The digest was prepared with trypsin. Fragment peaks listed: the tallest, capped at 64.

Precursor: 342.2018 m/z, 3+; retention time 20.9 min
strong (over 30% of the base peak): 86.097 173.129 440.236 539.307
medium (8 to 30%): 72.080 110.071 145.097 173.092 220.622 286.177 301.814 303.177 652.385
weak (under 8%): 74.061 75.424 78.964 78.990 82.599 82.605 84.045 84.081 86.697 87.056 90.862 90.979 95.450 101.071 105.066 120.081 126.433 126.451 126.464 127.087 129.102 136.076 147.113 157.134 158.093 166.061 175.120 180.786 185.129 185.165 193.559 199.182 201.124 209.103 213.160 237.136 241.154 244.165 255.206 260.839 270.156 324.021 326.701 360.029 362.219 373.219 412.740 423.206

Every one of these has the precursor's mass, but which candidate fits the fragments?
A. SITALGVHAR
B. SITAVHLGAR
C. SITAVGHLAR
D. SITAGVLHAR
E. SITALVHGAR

The answer is E. Matched b and y ions: 8 for A, 7 for B, 6 for C, 6 for D and 11 for E.

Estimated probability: 0.99
Fragment ions: immonium V at 72.08; immonium T at 74.06; immonium L/I at 86.10; immonium H at 110.07; int TA-CO at 145.10; int AL-CO at 157.13; y(1)-NH3 at 158.09; int TA at 173.09; a(2) at 173.13; y(1) at 175.12; int AL at 185.13; int LV-CO at 185.17; b(2) at 201.12; int LV at 213.16; y(4)++ at 220.62; int VH at 237.14; y(5)++ at 270.16; int ITA at 286.18; y(3) at 303.18; y(6)++ at 326.70; y(7)++ at 362.22; y(8)++ at 412.74; y(4)-NH3 at 423.21; y(4) at 440.24; y(5) at 539.31; y(6) at 652.39